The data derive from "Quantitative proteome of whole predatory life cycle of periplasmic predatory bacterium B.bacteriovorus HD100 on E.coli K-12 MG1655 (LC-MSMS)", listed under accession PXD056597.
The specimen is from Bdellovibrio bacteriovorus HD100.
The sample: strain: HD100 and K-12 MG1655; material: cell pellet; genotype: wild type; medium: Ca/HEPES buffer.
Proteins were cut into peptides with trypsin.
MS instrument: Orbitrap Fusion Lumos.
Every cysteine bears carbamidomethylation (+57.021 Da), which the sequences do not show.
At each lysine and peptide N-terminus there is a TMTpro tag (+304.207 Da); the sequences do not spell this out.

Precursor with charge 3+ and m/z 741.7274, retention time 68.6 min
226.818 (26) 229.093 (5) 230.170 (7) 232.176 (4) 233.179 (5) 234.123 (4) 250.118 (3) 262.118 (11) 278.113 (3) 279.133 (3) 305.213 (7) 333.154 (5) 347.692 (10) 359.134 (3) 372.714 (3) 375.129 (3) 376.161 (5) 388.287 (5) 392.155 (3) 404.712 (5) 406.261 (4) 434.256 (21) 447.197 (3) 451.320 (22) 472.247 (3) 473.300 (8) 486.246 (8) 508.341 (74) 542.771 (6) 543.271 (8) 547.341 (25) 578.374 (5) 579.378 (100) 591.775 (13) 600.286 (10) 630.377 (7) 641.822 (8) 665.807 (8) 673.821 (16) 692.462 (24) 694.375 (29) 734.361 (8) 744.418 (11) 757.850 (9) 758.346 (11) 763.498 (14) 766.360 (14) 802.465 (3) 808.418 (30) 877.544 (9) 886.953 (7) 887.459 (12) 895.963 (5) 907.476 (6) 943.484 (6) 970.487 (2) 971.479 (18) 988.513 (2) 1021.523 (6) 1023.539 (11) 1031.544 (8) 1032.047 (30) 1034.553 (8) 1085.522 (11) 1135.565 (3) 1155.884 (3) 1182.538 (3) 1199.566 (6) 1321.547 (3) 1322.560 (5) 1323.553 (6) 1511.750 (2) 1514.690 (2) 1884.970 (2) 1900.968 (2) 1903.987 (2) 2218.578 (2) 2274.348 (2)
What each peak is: {"y1": 451.320, "y2": 508.341, "y3": 579.378, "y4": 692.462, "y5": 763.498, "y6": 877.544, "b1": 434.256, "b2": 547.341, "b3": 694.375, "b4": 808.418, "b5": 971.479, "b6": 1085.522, "b7": 1199.566, "y13-NH3^2": 886.953, "b3-CH4SO": 630.377, "b4-CH4SO": 744.418, "b6-CH4SO": 1021.523, "b7-CH4SO": 1135.565, "b7-NH3": 1182.538, "b10-NH3": 1514.690, "a1": 406.261, "a5": 943.484, "internal NN": 229.093, "internal NF-CO": 234.123, "internal NY-CO": 250.118, "internal NF": 262.118, "internal NY": 278.113, "internal FNA": 333.154, "internal NNF": 376.161, "internal NYN": 392.155, "internal NFNA": 447.197, "cleaved tag": 305.213, "y13-NH3^2 13C": 887.459}
Assignment: ELM[Oxidation]NYNNFNAIAGK
P(correct): 99%
Modified residues: oxidation on M3
Theoretical neutral mass: 2222.1651 Da
Error: -2.1 ppm
Intensity explained: 61%
Backbone bonds with an ion: 13 of 13
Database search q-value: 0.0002
Protein: Uncharacterized protein (Bd2058, Q6MLF3)
Protein positions: 151-164
Species: Bdellovibrio bacteriovorus
Precursor neutral mass: 2222.160 Da
Order not shown by the fragments: none